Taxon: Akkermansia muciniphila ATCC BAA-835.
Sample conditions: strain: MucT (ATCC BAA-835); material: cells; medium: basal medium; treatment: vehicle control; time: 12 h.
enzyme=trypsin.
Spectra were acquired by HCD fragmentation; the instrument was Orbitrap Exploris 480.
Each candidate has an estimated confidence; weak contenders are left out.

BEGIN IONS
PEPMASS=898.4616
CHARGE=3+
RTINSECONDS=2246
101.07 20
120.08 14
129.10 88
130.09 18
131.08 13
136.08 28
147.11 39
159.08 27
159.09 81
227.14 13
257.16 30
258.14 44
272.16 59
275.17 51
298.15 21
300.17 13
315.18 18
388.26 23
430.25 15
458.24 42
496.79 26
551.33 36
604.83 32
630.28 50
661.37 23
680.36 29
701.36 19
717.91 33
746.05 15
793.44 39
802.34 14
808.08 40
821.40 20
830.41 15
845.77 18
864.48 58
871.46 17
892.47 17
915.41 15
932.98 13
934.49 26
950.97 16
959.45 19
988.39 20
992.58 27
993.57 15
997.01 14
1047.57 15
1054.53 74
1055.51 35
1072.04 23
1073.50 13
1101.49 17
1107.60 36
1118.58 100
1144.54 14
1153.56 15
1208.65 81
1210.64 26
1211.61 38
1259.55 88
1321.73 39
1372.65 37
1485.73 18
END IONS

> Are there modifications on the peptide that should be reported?
No, none.

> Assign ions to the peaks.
{"101.07": "immonium Q", "129.10": "y1-H2O", "130.09": "y1-NH3", "131.08": "a2", "136.08": "immonium Y", "147.11": "y1", "159.08": "b2", "159.09": "immonium W", "257.16": "y2-H2O", "258.14": "y2-NH3", "272.16": "b3", "275.17": "y2", "300.17": "LW internal", "315.18": "WK internal", "388.26": "y3", "458.24": "b4", "496.79": "y8^2+", "604.83": "y10^2+", "630.28": "b11^2+", "661.37": "y11^2+", "680.36": "y5", "701.36": "b6", "717.91": "y12^2+", "793.44": "y6", "808.08": "y20^3+", "830.41": "b7", "845.77": "y21^3+", "864.48": "y7", "892.47": "p-H2O^3+", "950.97": "b17^2+", "959.45": "b8", "992.58": "y8", "997.01": "y17^2+", "1054.53": "y18^2+", "1072.04": "b19^2+", "1073.50": "b9", "1107.60": "y9", "1118.58": "y19^2+", "1144.54": "b10", "1153.56": "b20^2+", "1208.65": "y10", "1211.61": "y20^2+", "1259.55": "b11", "1321.73": "y11", "1372.65": "b12", "1485.73": "b13"}

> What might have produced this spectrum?
1. SALWKDEENADIITDKAIEYIQK [99%]